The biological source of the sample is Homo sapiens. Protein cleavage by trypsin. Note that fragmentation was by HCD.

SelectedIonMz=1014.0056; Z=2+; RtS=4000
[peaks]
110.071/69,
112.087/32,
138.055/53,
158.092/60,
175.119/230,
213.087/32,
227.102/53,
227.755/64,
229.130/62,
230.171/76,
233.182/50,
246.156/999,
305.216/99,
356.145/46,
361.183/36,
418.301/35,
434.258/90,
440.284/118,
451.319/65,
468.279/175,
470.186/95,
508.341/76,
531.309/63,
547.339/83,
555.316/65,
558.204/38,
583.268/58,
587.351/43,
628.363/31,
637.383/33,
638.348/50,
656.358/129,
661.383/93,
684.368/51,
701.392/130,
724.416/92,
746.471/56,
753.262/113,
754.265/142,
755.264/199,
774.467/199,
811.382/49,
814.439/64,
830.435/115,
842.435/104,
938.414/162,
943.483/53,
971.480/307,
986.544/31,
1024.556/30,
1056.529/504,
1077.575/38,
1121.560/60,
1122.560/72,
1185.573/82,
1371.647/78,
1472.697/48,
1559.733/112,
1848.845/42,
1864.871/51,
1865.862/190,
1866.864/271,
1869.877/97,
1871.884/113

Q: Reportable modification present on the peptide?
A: Yes, it carries a TMTpro tag on the N-terminus.

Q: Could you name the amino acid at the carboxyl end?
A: It is arginine (R).

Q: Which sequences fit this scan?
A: (+304.21)-YSTWEPEENILDAR (prob. 99%)

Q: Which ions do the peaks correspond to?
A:
* 112.087 = imm(R-17)
* 158.092 = y1-17
* 175.119 = y1
* 227.102 = internal EP
* 229.130 = y2-17
* 246.156 = y2
* 305.216 = tag ion
* 356.145 = internal EPE
* 361.183 = y3
* 440.284 = a1
* 468.279 = b1
* 470.186 = internal PEEN
* 583.268 = internal PEENI
* 587.351 = y5
* 628.363 = a3
* 638.348 = b3-18
* 656.358 = b3
* 684.368 = y6-17
* 701.392 = y6
* 814.439 = a4
* 830.435 = y7
* 842.435 = b4
* 943.483 = a5
* 971.480 = b5
* 1056.529 = y9
* 1185.573 = y10
* 1371.647 = y11
* 1472.697 = y12
* 1559.733 = y13